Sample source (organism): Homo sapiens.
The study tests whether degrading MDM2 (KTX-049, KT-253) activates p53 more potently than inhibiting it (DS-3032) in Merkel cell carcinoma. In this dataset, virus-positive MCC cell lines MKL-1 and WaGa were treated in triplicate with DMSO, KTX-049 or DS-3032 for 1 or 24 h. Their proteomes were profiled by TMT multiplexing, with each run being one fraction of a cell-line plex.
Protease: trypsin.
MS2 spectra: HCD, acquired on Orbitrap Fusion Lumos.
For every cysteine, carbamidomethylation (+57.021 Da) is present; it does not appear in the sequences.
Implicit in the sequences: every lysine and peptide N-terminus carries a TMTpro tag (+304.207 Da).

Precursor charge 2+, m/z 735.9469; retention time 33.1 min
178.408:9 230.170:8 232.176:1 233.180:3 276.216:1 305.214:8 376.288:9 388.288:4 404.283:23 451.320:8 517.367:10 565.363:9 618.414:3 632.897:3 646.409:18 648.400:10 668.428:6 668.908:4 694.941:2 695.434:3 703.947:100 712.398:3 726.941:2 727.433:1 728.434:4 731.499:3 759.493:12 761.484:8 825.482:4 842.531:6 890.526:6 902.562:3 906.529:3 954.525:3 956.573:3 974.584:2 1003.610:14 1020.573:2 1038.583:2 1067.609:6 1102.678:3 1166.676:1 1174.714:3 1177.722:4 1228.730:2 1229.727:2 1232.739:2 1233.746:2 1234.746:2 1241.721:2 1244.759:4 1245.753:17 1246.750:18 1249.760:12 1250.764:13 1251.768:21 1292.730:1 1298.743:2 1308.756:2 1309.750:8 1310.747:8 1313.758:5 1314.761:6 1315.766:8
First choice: VLELM[+15.9949]NK
Estimated probability: 0.99
Mods: oxidation on M5; Molecular formula: C53[13C]14H117N11[15N]4O18S; Explained intensity: 58%; Source protein: Nuclear pore complex protein Nup93 (NUP93, Q8N1F7); Protein's organism: Homo sapiens; Observed mass: 1469.879 Da; Order not shown by the fragments: none
Ion assignments:
178.408 9 none
230.170 8 none
232.176 1 none
233.180 3 none
276.216 1 none
305.214 8 whole tag
376.288 9 a1
388.288 4 none
404.283 23 b1
451.320 8 y1
517.367 10 b2
565.363 9 y2
618.414 3 a3
632.897 3 none
646.409 18 b3
648.400 10 y3-CH4SO
668.428 6 none
668.908 4 none
694.941 2 none
695.434 3 none
703.947 100 precursor-CH4SO++
712.398 3 y3
726.941 2 precursor-H2O++
727.433 1 precursor-NH3++
728.434 4 none
731.499 3 a4
759.493 12 b4
761.484 8 y4-CH4SO
825.482 4 y4
842.531 6 b5-CH4SO
890.526 6 y5-CH4SO
902.562 3 none
906.529 3 b5
954.525 3 y5
956.573 3 b6-CH4SO
974.584 2 none
1003.610 14 y6-CH4SO
1020.573 2 b6
1038.583 2 none
1067.609 6 y6
1102.678 3 none
1166.676 1 none
1174.714 3 none
1177.722 4 none
1228.730 2 none
1229.727 2 none
1232.739 2 none
1233.746 2 none
1234.746 2 none
1241.721 2 none
1244.759 4 none
1245.753 17 none
1246.750 18 none
1249.760 12 none
1250.764 13 none
1251.768 21 none
1292.730 1 none
1298.743 2 none
1308.756 2 none
1309.750 8 none
1310.747 8 none
1313.758 5 none
1314.761 6 none
1315.766 8 none